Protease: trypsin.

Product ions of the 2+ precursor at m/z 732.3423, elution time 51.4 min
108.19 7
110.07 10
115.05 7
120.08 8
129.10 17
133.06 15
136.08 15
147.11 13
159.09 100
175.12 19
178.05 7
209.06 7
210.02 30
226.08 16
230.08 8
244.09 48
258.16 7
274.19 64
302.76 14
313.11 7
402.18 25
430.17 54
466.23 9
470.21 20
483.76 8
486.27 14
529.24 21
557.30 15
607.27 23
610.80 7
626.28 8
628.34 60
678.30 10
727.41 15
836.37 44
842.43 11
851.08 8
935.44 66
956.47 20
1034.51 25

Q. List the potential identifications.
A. DQWVVSAAHC(cam)YK, 0.99

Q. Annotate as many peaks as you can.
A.
y1 +K 147.11
y3 +C(cam)Y 470.21
y4 +H 607.27
y5 +A 678.30
y7 +SA 836.37
y8 +V 935.44
y9 +V 1034.51
y10(2+) +W 610.80
b2 +DQ 244.09
b3 +W 430.17
b4 +V 529.24
y1-H2O 129.10
b2-H2O 226.08
a3 402.18
H immonium 110.07
Y immonium 136.08
W immonium 159.09

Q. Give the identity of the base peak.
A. m/z 159.09 is assigned as W immonium, that is, the immonium ion of tryptophan.

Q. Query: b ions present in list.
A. b2, b3 and b4.

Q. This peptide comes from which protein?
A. Anionic trypsin-2 (Prss2, P07146, Mus musculus), residues 55 to 66; the same sequence is also encoded elsewhere (other genes: 14).